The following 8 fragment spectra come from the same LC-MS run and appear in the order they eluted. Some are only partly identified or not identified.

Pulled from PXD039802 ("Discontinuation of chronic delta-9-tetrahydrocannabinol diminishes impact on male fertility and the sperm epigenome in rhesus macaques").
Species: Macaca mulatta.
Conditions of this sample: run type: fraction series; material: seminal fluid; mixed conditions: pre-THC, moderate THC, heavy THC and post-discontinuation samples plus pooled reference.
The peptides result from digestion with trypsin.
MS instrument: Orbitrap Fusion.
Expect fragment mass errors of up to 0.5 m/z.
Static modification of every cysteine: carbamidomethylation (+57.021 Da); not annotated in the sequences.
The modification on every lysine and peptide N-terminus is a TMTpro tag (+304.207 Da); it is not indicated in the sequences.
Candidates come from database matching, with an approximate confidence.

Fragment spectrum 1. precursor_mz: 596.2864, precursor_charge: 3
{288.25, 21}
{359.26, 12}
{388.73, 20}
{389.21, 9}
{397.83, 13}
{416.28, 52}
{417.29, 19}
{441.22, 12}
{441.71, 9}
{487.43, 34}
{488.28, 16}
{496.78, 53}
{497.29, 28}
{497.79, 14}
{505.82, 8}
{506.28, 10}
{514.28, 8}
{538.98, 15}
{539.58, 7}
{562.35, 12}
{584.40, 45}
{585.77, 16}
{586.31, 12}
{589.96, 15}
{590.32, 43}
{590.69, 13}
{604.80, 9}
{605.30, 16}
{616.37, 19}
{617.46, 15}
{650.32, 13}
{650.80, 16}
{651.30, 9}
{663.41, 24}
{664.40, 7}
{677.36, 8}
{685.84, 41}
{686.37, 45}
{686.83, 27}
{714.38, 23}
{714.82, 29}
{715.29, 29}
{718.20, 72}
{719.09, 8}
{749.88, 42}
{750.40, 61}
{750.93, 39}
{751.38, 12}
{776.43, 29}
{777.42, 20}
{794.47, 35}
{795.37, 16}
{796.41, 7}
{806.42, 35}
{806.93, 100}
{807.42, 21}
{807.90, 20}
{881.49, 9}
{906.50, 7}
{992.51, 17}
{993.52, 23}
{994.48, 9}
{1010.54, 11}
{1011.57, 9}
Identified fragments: y2 288.25, y3 359.26, y4 416.28, y5 487.43, y6 616.37, y7 776.43, y7++ 388.73, y9 992.51, y9++ 496.78, b3 663.41, b4 794.47, b5 881.49, b6 1010.54, b6++ 505.82, b7++ 585.77, b8++ 650.32, b9++ 685.84, b10++ 714.38, b11++ 749.88, b12++ 806.42, b2 or y10++ 562.35, precursor-H2O+++ 590.32, y4 isotope 417.29, b3 isotope 664.40, b4 isotope 795.37, b6 isotope 1011.57
Top candidate: EQTMSECEAGALR via the M+1 peak [confident]
Backbone bonds with an ion: 10 of 12
Observed mass: 1785.837 Da (M+1 peak)

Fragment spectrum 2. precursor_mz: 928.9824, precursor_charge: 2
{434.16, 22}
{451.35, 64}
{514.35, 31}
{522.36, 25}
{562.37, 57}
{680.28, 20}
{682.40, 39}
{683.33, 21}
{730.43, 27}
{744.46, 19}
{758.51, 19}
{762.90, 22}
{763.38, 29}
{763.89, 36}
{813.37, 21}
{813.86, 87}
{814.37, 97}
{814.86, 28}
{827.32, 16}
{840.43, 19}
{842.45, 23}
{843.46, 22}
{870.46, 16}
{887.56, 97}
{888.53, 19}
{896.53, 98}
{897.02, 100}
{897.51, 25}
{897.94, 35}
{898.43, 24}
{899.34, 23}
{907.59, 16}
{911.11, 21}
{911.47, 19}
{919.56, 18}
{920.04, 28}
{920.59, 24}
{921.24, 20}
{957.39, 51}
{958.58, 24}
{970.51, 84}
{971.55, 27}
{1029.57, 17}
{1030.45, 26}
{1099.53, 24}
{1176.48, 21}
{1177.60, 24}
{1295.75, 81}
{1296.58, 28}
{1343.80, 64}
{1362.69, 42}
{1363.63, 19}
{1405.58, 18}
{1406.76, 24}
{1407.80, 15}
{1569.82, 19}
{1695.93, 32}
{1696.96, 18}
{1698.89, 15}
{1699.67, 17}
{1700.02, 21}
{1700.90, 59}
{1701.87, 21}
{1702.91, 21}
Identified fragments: y4 514.35, y6 744.46, y8 970.51, y9 1099.53, y11 1295.75, b2 562.37, b4 758.51, b5 887.56, b9 1343.80, b11 1569.82, y12-NH3 1406.76, b5-NH3 870.46, a4 730.43, precursor-H2O++ 920.04, b5 isotope 888.53, y8 isotope 971.55, y11 isotope 1296.58, y12-NH3 isotope 1407.80
Top candidate: EQPVEPETEPELR [confident]
Backbone bonds with an ion: 6 of 12
Observed mass: 1855.950 Da
Cleavage: one end was not made by the enzyme

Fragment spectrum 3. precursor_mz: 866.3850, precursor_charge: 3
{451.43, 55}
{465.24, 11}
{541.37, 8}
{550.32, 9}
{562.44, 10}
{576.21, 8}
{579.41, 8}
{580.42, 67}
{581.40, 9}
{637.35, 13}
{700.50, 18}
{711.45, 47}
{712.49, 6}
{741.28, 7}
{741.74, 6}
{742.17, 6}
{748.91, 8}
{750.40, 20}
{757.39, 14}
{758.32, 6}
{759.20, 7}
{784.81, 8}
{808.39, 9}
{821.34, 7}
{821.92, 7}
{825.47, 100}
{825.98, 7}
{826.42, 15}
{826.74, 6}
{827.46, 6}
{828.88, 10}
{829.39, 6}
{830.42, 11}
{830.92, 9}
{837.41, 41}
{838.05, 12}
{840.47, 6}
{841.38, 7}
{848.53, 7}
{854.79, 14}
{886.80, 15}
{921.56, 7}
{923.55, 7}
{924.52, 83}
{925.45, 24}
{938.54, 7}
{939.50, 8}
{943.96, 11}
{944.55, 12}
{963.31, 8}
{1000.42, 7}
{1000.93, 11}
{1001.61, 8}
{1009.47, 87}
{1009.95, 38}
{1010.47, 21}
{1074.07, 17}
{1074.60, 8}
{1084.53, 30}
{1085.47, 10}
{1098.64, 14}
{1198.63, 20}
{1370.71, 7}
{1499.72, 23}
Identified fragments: y1 451.43, y2 580.42, y3 711.45, y5 938.54, y6 1098.64, y9++ 700.50, y10++ 757.39, y11++ 837.41, b1 465.24, b3 637.35, b6 924.52, b7 1084.53, b8 1198.63, b10 1370.71, b11 1499.72, b11++ 750.40, b12++ 830.42, b15++ 1009.47, b16++ 1074.07, y2-H2O 562.44, y5-NH3 921.56, b11-H2O++ 741.28, b12-H2O++ 821.34, b15-H2O++ 1000.42, y4 or b5 825.47, b13++ or y12++ 886.80, y2 isotope 581.40, y3 isotope 712.49, b6 isotope 925.45, b7 isotope 1085.47
Top candidate: CGDGMVCNN(deam)GECLNMEK [probable]
Backbone bonds with an ion: 11 of 16
From protein: ADAM metallopeptidase domain 7 (ADAM7, A0A5K1VF20)
Location: 610-626
Organism: Macaca mulatta
Observed mass: 2596.133 Da

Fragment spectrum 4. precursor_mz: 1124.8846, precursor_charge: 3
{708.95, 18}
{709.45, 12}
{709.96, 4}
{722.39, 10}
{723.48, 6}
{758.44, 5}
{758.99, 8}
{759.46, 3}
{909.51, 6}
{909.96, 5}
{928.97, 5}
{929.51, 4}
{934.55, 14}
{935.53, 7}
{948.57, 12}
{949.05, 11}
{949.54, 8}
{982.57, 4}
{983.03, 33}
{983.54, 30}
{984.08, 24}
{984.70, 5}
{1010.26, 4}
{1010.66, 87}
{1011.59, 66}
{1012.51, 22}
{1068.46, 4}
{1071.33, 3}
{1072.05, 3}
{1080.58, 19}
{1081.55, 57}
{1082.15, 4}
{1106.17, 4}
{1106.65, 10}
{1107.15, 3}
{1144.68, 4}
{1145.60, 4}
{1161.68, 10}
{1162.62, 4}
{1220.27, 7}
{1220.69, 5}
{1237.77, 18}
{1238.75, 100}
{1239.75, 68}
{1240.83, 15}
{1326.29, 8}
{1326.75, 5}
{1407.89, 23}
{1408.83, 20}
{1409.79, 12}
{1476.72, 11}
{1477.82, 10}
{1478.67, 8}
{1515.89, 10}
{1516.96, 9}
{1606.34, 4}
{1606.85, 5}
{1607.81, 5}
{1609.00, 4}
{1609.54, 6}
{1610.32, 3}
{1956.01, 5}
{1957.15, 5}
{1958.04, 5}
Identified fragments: y6 722.39, y8 934.55, y10 1161.68, y13 1476.72, y17++ 928.97, y18 1956.01, b10++ 708.95, b11 1515.89, b11++ 758.44, b15++ 948.57, b18++ 1106.17, y6 isotope 723.48, y8 isotope 935.53, y10 isotope 1162.62, b11 isotope 1516.96, y18 isotope 1957.15
Top candidate: LGQEGVQREDVPPADLSDQVPDTESETR via the M+1 peak [unlikely]; or LGQEGVQREDVPPADLSDQ(deam)VPDTESETR [unlikely]; or LGQEGVQ(deam)REDVPPADLSDQVPDTESETR [unlikely]; or LGQ(deam)EGVQREDVPPADLSDQVPDTESETR [unlikely]
Observed mass: 3371.632 Da (M+1 peak)

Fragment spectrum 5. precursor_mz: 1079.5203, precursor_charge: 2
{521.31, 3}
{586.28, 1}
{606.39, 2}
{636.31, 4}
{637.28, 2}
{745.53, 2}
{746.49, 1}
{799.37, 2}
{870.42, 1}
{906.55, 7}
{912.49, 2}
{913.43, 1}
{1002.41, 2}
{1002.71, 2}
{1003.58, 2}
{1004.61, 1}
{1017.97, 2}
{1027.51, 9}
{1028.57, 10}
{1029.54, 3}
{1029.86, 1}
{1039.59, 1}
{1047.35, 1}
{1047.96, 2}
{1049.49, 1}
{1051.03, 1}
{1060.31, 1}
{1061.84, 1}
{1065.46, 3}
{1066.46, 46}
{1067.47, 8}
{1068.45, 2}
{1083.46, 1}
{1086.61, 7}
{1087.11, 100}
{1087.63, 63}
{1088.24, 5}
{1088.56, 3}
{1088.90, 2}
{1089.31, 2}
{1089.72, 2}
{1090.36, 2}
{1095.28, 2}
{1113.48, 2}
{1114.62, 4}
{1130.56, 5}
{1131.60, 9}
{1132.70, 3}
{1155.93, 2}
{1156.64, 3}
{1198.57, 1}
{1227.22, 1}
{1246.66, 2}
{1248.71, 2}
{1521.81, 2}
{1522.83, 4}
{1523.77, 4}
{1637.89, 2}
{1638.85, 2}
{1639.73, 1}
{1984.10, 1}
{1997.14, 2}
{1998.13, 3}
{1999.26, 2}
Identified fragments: y7 906.55, y8 1003.58, y9 1131.60, y12 1522.83, b2 521.31, b3 636.31, b6 1027.51, y9-NH3 1114.62, b3 isotope 637.28, y8 isotope 1004.61, y9 isotope 1132.70, y12 isotope 1523.77
Top candidate: TDDYLDQPCLETIN(deam)R [likely]; or TDDYLDQ(deam)PCLETINR [unlikely]
Observed mass: 2157.026 Da

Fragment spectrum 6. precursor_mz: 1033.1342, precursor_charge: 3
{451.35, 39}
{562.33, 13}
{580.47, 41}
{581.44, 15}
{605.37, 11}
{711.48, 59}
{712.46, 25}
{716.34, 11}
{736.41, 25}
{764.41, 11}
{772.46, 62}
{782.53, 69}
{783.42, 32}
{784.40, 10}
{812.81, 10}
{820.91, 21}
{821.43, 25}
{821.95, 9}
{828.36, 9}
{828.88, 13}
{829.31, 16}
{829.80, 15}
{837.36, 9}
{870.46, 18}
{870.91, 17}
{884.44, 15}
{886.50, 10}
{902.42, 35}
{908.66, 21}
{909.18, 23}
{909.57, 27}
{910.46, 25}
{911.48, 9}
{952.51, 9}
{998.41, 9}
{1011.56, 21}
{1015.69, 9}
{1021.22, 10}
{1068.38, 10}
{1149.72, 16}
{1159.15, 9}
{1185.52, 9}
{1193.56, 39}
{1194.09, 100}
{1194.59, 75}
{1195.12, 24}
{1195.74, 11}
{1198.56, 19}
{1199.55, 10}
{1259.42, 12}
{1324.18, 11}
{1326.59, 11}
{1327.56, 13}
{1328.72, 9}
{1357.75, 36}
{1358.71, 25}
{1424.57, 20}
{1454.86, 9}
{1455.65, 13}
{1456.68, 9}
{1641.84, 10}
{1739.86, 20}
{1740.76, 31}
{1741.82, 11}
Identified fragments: y1 451.35, y2 580.47, y3 711.48, y4 782.53, y6 1011.56, y9 1357.75, y15++ 1015.69, b3 605.37, b4 736.41, b6 952.51, b8 1198.56, b9 1326.59, b12++ 820.91, b13 1739.86, b13++ 870.46, b19++ 1193.56, b20++ 1259.42, y11++ or y4-H2O 764.41, y2 isotope 581.44, y3 isotope 712.46, y4 isotope 783.42, b8 isotope 1199.55, y9 isotope 1358.71
Top candidate: NADMSEDMQQDAVDCATQAMEK via the M+1 peak [possible]; or NADMSEDMQQ(deam)DAVDCATQAMEK [unlikely]; or NADMSEDMQ(deam)QDAVDCATQAMEK [unlikely]
From protein: Dynein light chain (DYNLL2, H9ELW3)
Location: 10-31
Organism: Macaca mulatta
Observed mass: 3096.381 Da (M+1 peak)

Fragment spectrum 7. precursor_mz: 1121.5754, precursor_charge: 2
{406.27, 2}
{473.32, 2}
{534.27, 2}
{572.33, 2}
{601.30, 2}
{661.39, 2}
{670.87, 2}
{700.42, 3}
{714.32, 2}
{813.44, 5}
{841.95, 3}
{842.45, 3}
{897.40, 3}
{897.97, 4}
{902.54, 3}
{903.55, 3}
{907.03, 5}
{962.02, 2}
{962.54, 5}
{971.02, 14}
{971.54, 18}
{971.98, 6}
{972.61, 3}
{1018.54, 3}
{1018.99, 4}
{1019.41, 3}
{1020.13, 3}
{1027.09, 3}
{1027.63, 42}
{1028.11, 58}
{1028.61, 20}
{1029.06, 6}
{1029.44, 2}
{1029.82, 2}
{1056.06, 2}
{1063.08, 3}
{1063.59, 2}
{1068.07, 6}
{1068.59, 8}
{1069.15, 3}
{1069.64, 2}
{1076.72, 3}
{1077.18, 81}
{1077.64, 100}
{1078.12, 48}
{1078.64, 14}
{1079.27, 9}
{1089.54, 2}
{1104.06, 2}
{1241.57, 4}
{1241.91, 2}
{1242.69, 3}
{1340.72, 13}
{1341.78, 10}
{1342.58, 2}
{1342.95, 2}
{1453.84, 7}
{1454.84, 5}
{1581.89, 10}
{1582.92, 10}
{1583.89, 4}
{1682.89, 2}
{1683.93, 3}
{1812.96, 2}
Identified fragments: y6 661.39, y8 902.54, b1 406.27, b8 1078.64, b9 1241.57, b10 1340.72, b11 1453.84, b12 1581.89, b13 1682.89, b10 isotope 1341.78, b11 isotope 1454.84, b12 isotope 1582.92
Top candidate: TQGGSQTNYVLQTEELVA [probable]
Backbone bonds with an ion: 7 of 17
Observed mass: 2241.136 Da
Cleavage: one end was not made by the enzyme

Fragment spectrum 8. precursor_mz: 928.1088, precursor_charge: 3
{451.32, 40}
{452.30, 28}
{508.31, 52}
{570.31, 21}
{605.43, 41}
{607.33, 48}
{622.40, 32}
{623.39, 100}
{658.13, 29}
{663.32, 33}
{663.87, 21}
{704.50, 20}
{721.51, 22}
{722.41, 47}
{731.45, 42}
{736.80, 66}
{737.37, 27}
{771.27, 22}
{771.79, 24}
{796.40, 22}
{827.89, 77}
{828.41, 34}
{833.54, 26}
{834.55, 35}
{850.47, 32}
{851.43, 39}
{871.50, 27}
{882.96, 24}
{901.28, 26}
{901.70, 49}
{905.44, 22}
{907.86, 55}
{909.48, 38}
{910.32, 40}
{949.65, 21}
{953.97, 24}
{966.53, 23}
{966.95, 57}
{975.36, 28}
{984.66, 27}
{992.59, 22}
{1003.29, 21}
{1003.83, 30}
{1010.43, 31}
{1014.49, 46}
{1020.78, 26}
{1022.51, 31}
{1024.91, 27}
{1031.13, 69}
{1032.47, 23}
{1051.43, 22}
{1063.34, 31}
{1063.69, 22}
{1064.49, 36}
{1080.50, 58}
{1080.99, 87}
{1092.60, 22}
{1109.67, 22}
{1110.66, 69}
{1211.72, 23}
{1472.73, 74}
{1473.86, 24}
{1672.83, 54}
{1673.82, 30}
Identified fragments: y1 451.32, y2 508.31, y3 623.39, y4 722.41, y5 851.43, y7 1110.66, b4 721.51, b6 1010.43, b7++ 570.31, b9++ 663.32, b10 1472.73, b10++ 736.80, b12 1672.83, b14++ 966.53, b15++ 1031.13, b16++ 1080.50, y3-H2O 605.43, y4-H2O 704.50, y5-H2O 833.54, y7-H2O 1092.60, b11-H2O++ 771.27, b12-H2O++ 827.89, b13-H2O++ 907.86, b10 isotope 1473.86, b12 isotope 1673.82
Top candidate: EASECEEEGFSICVEVN(deam)GK [probable]; or EASECEEEGFSICVEVNGK via the M+1 peak [unlikely]
Backbone bonds with an ion: 11 of 18
Observed mass: 2781.305 Da